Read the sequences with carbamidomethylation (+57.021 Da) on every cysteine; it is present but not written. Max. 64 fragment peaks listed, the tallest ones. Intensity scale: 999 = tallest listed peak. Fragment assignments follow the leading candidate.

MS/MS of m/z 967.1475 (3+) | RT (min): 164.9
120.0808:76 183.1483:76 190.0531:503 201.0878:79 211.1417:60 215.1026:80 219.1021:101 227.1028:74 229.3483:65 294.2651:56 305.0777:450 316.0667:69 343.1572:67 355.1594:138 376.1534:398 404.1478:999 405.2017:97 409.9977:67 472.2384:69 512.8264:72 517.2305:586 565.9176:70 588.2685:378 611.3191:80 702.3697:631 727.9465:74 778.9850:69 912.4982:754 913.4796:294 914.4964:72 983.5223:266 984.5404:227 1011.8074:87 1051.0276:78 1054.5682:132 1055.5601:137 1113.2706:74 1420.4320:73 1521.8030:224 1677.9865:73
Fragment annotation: 120.0808 [immonium F]; 183.1483 [PI-CO internal]; 190.0531 [b1]; 201.0878 [AE internal]; 211.1417 [PI internal]; 215.1026 [DV internal]; 227.1028 [PE internal]; 305.0777 [b2]; 355.1594 [PEQ internal]; 376.1534 [a3]; 404.1478 [b3]; 405.2017 [y3]; 517.2305 [b4]; 588.2685 [b5]; 702.3697 [y6]; 912.4982 [y8]; 983.5223 [y9]; 1054.5682 [y10]; 1521.8030 [y14]
Best hit: (ac)-M(ox)DVLAEEFGNLTPEQLAAPIPTVEEK (fairly confident, 90%)
Mods: acetylation on the N-terminus and oxidation on M1
Chemical formula: C128H203N29O45S
Monoisotopic mass: 2898.4209 Da
Precursor error: -0.1 ppm
Explained intensity: 75%
Measured neutral mass: 2898.421 Da
Stretches of unproven order: E6-T12, P13-L16, P19-I20, P21-V23, E24-K26

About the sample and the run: This sample is of Homo sapiens origin. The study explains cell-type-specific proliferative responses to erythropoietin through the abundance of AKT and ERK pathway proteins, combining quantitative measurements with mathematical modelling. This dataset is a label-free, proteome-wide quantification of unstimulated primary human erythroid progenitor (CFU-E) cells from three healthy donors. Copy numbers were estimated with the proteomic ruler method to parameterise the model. Proteins were cut into peptides with trypsin. Fragmentation was carried out by HCD.